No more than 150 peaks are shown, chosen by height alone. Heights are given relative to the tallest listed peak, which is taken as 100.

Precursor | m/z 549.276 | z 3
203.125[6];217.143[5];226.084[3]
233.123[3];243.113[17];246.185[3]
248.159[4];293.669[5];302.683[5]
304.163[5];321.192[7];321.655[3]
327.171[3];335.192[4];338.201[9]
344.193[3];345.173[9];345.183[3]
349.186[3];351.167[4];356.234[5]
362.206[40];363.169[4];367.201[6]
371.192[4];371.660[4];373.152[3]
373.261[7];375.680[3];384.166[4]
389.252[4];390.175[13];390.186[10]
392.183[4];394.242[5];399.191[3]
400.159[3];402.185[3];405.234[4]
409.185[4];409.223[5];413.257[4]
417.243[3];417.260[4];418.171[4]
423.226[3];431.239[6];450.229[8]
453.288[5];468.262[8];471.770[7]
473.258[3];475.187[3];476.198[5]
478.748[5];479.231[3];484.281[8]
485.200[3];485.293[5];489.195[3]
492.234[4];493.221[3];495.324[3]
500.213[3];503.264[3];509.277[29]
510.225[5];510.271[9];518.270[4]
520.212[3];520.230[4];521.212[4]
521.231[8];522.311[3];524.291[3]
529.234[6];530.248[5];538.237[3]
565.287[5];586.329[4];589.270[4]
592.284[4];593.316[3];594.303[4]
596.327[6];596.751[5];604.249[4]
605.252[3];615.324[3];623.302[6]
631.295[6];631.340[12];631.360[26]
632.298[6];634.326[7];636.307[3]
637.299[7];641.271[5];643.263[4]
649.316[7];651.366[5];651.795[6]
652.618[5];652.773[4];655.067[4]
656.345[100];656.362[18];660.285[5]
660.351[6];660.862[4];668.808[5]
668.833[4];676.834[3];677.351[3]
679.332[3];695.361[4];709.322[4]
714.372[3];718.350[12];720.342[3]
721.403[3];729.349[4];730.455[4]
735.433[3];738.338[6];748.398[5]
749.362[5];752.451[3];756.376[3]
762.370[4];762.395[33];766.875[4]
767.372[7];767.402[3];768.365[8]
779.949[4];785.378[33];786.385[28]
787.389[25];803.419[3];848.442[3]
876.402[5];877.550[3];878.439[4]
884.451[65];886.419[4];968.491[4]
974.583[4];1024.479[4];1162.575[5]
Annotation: y2 +TK at 248.159 | y3 +N at 362.206 | y4 +F at 509.277 | y5 +F at 656.345 | y6 +E at 785.378 | y7 +V at 884.451 | y9 +FM at 1162.575 | y12^2 +KNQ at 766.875 | b3 +LKN at 356.234 | b4 +Q at 484.281 | b5 +F at 631.360 | b6 +M at 762.395 | b7^2 +V at 431.239 | y3-H2O at 344.193 | y3-NH3 at 345.173 | y6-H2O at 767.372 | y6-NH3 at 768.365 | y10-NH3^2 at 637.299 | b10-NH3^2 at 634.326 | int FNT at 363.169 | int EFFN at 538.237 | y6 M+1 at 786.385 | y6 M+2 at 787.389
Top candidate: LKNQFMVEFFNTK
Probability: 0.90
PTMs: none
Calculated mass: 1644.8334 Da
Bond coverage: 10 of 12
Order not fixed by the main ion series: K2-N3, T12-K13

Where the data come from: Recorded for this sample: extract: PBS wash with protease inhibitors. The protein sample was treated with trypsin for digestion. The experiment used timsTOF Pro as its mass spectrometer.